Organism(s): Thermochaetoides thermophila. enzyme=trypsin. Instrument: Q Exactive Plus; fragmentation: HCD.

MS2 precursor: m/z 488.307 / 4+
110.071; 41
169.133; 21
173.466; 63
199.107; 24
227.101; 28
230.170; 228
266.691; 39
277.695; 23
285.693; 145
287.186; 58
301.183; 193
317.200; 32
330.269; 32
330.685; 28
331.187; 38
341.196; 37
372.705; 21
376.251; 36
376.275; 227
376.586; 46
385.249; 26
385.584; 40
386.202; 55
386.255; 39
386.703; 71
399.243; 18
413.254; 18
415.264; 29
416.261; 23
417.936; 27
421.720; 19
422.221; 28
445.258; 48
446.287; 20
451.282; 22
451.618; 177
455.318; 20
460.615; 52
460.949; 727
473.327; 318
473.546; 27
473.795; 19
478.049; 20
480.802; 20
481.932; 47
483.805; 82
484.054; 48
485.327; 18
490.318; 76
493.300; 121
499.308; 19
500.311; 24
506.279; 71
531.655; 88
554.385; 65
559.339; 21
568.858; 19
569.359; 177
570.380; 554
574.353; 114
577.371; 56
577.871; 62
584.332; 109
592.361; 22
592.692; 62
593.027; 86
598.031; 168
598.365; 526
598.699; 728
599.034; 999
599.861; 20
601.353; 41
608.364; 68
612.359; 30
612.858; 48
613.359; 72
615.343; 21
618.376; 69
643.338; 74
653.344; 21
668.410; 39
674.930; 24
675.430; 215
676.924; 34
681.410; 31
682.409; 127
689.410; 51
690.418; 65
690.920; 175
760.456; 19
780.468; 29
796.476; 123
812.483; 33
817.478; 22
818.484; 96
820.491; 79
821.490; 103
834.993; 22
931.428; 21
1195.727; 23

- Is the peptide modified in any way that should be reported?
  Yes. On the peptide: a TMT 6/10/11-plex tag on the N-terminus, a TMT 6/10/11-plex tag on K6 and a TMT 6/10/11-plex tag on K11.

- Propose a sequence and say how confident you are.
  [TMT6plex]-SQRPVK[TMT6plex]PEPPK[TMT6plex] (0.99)

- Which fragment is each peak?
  {"b8 3+": 460.949, "y3": 570.380, "y2": 473.327, "tag ion": 230.170, "y1": 376.275, "y8 2+": 675.430, "b3 2+": 301.183, "b6-NH3 2+": 569.359, "b8 2+": 690.920, "y3 2+": 285.693, "y5": 796.476, "b9 3+": 493.300, "b3-NH3": 584.332, "p-H2O 4+": 483.805, "int PVK[TMT6plex]": 554.385, "b6 2+": 577.871, "y6 2+": 577.371, "p-NH3 4+": 484.054, "b2": 445.258, "b6 3+": 385.584, "b4-NH3 2+": 341.196, "b1": 317.200, "y4-H2O": 681.410, "int PE": 227.101, "b7 3+": 417.936, "y6 3+": 385.249, "int PE-CO": 199.107, "y2-H2O": 455.318, "b5 2+": 399.243}

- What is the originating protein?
  Putative 60S ribosomal protein (CTHT_0070250, G0SHJ6, Chaetomium thermophilum), residues 121 to 131.

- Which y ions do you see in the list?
  y1, y2, y3, y5, y6 and y8.

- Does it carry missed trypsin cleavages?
  The peptide contains none.